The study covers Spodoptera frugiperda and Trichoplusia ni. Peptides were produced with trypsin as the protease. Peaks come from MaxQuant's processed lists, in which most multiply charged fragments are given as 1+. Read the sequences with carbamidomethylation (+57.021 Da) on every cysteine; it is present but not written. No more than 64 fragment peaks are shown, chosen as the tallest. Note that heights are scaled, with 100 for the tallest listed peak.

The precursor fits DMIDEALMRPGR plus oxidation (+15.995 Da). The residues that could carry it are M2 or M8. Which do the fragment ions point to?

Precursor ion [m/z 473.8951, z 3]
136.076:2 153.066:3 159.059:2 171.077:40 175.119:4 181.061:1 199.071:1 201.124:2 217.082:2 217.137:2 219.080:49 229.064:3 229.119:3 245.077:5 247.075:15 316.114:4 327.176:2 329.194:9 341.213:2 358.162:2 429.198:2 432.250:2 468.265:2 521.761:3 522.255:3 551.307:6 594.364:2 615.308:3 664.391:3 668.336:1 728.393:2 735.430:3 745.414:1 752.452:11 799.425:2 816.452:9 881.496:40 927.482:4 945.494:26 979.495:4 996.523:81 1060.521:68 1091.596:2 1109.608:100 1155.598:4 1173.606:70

Modification site M8, peptide DMIDEALM[Oxidation]RPGR. Localization to M8 is in line with y(8) at 945.494, y(9) at 1060.521 and y(10) at 1173.606; localization to M2 is not.

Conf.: almost certain
Ions assigned: {"y(1)": 175.119, "ID-CO internal": 201.124, "DE-CO internal": 217.082, "a(2)": 219.080, "b(2)-H2O": 229.064, "ID internal": 229.119, "DE internal": 245.077, "b(2)": 247.075, "DEA internal": 316.114, "y(3)": 329.194, "IDE internal": 358.162, "IDEA internal": 429.198, "y(4)-NH3": 468.265, "y(9)-H2O++": 521.761, "y(9)-NH3++": 522.255, "y(5)-NH3": 615.308, "y(6)-NH3": 728.393, "y(6)": 745.414, "y(7)-CH4SO": 752.452, "y(7)-NH3": 799.425, "y(7)": 816.452, "y(8)-CH4SO": 881.496, "y(8)-H2O": 927.482, "y(8)": 945.494, "y(9)-CH4SO": 996.523, "y(9)": 1060.521, "y(10)-CH4SO": 1109.608, "y(10)-H2O": 1155.598, "y(10)": 1173.606}